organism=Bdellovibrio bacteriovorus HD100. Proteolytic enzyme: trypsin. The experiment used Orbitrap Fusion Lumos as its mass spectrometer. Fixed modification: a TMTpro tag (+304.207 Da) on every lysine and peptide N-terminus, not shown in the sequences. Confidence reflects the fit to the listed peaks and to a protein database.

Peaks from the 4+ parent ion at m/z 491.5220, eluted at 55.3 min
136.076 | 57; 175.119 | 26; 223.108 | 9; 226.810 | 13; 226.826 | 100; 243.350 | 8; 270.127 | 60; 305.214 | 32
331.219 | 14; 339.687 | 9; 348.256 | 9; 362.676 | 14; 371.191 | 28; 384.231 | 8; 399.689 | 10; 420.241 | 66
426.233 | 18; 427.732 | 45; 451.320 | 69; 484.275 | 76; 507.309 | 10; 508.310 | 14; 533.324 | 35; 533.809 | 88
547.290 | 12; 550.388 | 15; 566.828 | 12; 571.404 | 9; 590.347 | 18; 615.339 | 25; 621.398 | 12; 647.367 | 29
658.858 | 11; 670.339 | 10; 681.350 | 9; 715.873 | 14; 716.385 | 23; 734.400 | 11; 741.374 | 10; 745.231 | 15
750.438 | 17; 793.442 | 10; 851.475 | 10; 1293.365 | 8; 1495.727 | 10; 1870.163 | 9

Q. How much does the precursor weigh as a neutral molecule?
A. By the relation M = (m/z − 1.00728) × 4, M is 1962.059 Da.

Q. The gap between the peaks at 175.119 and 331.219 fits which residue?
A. The separation is 156.100, consistent with arginine (R) at residue mass 156.101.

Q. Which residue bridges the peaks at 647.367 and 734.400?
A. Gap 87.033: serine (S), residue mass 87.032.

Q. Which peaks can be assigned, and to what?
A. immonium Y at 136.076; y1 at 175.119; tag ion at 305.214; y2 at 331.219; y6-NH3++ at 362.676; y6++ at 371.191; b1 at 420.241; y7++ at 427.732; y8++ at 484.275; b2 at 533.324; y9++ at 533.809; y4 at 547.290; b3 at 590.347; y10++ at 615.339; b4 at 647.367; y11++ at 658.858; y13++ at 715.873; b5-H2O at 716.385; b5 at 734.400; y6 at 741.374

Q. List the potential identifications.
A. DLGGSYVLIGHSERR
Confidence: very high, 99%
Other possibilities: none found

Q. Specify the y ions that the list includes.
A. y1, y2, y4, y6, y7, y8, y9, y10, y11 and y13.

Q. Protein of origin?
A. Triosephosphate isomerase (tpiA, Q6MP18), residues 83 to 97.

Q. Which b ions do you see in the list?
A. b1, b2, b3, b4 and b5.